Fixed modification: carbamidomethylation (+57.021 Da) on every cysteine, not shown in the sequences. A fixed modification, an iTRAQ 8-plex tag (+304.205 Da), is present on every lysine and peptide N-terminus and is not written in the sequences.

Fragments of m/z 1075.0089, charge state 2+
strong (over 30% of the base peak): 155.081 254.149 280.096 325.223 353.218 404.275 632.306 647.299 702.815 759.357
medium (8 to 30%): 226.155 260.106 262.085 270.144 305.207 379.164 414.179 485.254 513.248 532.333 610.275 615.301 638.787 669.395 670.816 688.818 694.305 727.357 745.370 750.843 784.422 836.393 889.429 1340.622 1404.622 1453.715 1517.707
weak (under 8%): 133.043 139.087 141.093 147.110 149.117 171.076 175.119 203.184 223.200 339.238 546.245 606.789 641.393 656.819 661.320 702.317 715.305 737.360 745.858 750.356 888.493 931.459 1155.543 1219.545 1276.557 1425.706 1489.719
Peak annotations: 280.096 y2 +CT, 379.164 y3 +V, 632.306 y6 +PGV, 404.275 b1 +V, 532.333 b2 +Q, 669.395 b3 +H, 784.422 b4 +D, 931.459 b5 +M[Oxidation], 1219.545 b7 +CQ, 1276.557 b8 +G, 638.787 b8²⁺, 1404.622 b9 +Q, 702.815 b9²⁺, 1517.707 b10 +L, 759.357 b10²⁺, 836.393 b12²⁺ +PG, 262.085 y2-H2O, 1155.543 b7-CH4SO, 1340.622 b9-CH4SO, 694.305 b9-NH3²⁺, 1453.715 b10-CH4SO, 750.356 b10-H2O²⁺, 750.843 b10-NH3²⁺, 1489.719 a10, 155.081 int PG, 254.149 int PGV, 260.106 int VC, 353.218 int PGVV, 513.248 int PGVVC, 133.043 C(cam) immonium
Proposed sequence: VQHDM[Oxidation]CQGQLPGVVCT
Certainty: high, 99%
Not ruled out: none
PTMs: oxidation on M5
Chemical formula: C81[13C]7H145N26[15N]O29S3
Calculated monoisotopic mass: 2148.0069 Da
Error: -1.7 ppm
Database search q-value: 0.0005
Cleavage: one end was not made by the enzyme

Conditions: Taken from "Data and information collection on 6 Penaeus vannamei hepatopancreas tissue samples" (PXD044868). The origin of the sample is Penaeus vannamei. Experimental condition: material: hepatopancreas; treatment: white spot syndrome virus infection; time: 12 h post infection. Digest: trypsin. The experiment used Q Exactive HF as its mass spectrometer.